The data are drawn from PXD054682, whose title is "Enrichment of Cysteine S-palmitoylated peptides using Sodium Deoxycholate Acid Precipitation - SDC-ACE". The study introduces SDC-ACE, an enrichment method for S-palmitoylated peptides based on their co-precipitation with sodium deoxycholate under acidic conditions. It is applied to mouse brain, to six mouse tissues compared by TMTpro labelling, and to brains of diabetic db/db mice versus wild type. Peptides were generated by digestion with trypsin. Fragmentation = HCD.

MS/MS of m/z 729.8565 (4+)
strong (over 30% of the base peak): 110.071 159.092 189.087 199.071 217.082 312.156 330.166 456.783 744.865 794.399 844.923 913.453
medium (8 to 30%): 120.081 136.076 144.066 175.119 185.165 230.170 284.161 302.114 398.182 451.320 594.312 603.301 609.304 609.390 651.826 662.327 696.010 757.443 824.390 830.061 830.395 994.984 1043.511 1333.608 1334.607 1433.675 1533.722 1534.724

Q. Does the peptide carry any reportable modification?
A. Yes - carbamidomethylation on C15 and a TMTpro tag on K21.

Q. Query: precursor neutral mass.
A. Subtract 1.00728 from the m/z and multiply the result by 4: 2915.397 Da.

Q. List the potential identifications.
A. {"DTLVWDTPYHTVWDC[+57.0215]DFRTGK[+304.2071]": "almost certain"}

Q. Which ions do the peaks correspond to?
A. {"110.071": "immonium H", "120.081": "immonium F", "136.076": "immonium Y", "159.092": "immonium W", "189.087": "a2", "199.071": "b2-H2O", "217.082": "b2", "302.114": "WD internal", "312.156": "b3-H2O", "330.166": "b3", "398.182": "PYH internal", "451.320": "y1", "456.783": "y5²⁺", "594.312": "y7²⁺", "609.304": "y12³⁺", "609.390": "y3", "651.826": "y8²⁺", "696.010": "y14³⁺", "744.865": "y9²⁺", "794.399": "y10²⁺", "830.061": "y17³⁺", "830.395": "y17³⁺ M+1", "844.923": "y11²⁺", "913.453": "y12²⁺", "994.984": "y13²⁺", "1043.511": "y14²⁺"}

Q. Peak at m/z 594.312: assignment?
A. Ion y7²⁺ is the peak at m/z 594.312: the last 7 residues (CDFRTGK), charge 2+.